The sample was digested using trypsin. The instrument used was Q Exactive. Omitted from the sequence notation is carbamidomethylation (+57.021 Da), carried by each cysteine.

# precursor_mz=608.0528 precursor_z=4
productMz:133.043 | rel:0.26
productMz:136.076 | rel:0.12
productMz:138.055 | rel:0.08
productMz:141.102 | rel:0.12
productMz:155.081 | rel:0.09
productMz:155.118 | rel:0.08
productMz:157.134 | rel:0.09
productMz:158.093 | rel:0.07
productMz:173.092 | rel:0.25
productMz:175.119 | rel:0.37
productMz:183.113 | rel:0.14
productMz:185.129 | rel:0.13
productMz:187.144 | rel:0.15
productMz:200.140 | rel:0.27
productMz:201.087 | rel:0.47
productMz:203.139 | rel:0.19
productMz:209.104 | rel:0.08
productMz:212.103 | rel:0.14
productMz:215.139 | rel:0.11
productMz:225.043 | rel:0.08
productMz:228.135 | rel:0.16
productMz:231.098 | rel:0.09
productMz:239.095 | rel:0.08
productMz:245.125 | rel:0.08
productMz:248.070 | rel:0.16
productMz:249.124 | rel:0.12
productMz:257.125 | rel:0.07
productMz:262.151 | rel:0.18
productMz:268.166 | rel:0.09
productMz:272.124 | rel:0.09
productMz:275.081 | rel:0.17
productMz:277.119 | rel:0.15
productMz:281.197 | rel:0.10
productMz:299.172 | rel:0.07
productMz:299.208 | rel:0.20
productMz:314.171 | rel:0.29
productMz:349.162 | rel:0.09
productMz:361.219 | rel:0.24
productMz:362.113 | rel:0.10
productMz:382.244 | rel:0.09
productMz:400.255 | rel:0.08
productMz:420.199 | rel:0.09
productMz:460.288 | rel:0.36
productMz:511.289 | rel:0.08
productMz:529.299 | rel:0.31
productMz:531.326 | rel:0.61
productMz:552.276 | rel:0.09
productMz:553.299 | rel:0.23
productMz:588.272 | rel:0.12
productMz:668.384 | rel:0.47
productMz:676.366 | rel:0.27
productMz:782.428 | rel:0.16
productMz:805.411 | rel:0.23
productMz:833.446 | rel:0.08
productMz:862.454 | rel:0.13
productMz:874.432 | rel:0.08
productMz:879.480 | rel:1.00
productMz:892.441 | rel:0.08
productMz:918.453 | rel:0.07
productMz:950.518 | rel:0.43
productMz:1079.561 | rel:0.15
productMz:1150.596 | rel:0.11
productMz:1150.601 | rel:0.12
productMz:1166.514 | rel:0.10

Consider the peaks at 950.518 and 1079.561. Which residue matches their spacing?
Spacing 129.043 -> glutamate (E), residue mass 129.043.

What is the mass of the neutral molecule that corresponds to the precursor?
The m/z less the proton mass (1.00728), all multiplied by 4, is 2428.182 Da.

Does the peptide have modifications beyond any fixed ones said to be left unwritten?
No, nothing to report.

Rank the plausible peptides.
  KAVTEFESCNLAEAPNHAVVSR (99%)

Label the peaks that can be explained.
y1 +R at 175.119, y2 +S at 262.151, y3 +V at 361.219, y4 +V at 460.288, y5 +A at 531.326, y6 +H at 668.384, y7 +N at 782.428, y8 +P at 879.480, y9 +A at 950.518, y10 +E at 1079.561, y11 +A at 1150.596, b2 +KA at 200.140, b3 +V at 299.208, b4 +T at 400.255, b5 +E at 529.299, b6 +F at 676.366, b7 +E at 805.411, b8 +S at 892.441, b10 +CN at 1166.514, y1-NH3 at 158.093, y2-NH3 at 245.125, y8-NH3 at 862.454, b2-NH3 at 183.113, b3-H2O at 281.197, b3-H2O^2 at 141.102, b4-H2O at 382.244, b5-H2O at 511.289, b8-H2O at 874.432, int(LA-CO) at 157.134, int(AE-CO) at 173.092, int(LA) at 185.129, int(AE) at 201.087, int(HA) at 209.104, int(PN) at 212.103, int(NL) at 228.135, int(TE) at 231.098, int(SC) at 248.070, int(EF-CO) at 249.124, int(AEA) at 272.124, int(CN) at 275.081, int(EF) at 277.119, int(NLA) at 299.172, int(LAE) at 314.171, int(PNH) at 349.162, int(SCN) at 362.113, int(APNH) at 420.199, imm. C(cam) at 133.043

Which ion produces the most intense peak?
The m/z 879.480 peak is y8, meaning the last 8 residues (PNHAVVSR), charge 1+.

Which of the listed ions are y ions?
y1, y2, y3, y4, y5, y6, y7, y8, y9, y10 and y11.